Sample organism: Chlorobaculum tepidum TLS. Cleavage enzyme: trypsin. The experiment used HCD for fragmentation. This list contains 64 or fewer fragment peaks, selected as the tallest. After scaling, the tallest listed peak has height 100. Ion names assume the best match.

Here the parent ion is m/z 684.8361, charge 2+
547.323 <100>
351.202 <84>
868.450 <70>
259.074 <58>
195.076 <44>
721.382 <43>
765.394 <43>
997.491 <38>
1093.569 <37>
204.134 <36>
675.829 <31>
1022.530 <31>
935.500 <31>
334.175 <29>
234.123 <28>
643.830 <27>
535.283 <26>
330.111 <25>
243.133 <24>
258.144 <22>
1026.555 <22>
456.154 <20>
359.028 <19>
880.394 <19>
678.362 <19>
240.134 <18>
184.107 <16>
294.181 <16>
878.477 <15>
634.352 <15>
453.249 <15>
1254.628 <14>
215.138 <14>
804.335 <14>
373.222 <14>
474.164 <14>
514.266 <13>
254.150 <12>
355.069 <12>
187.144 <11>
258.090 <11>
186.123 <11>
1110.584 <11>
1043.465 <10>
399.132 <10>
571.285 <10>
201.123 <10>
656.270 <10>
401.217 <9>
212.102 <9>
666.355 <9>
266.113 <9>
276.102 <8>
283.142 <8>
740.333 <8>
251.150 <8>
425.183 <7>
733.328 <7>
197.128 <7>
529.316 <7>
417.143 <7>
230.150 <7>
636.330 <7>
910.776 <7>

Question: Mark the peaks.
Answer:
547.323: y(5)
351.202: y(3)
259.074: b(2)-NH3
765.394: y(7)
1093.569: y(11)
675.829: parent-H2O++
1022.530: y(10)
935.500: y(9)
334.175: y(3)-NH3
330.111: b(3)-NH3
678.362: y(6)
294.181: y(2)
878.477: y(8)
804.335: b(8)-H2O
474.164: b(5)-NH3
254.150: PVG internal
258.090: b(2)-H2O
201.123: LS internal
401.217: PVGF internal
212.102: b(2)-CH4SO
276.102: b(2)
283.142: b(3)-CH4SO
197.128: PV internal
417.143: b(4)-NH3

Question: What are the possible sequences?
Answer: {"QM[Oxidation]ASGLSMPVGFK": 0.99}
Likely interfering peptide: LGSLEFSVSATTR [z=2] - b(3) 258.144, y(5) 535.283, y(6) 634.352, y(7) 721.382, y(8) 868.450, y(9) 997.491, y(10) 1110.584, y(12) 1254.628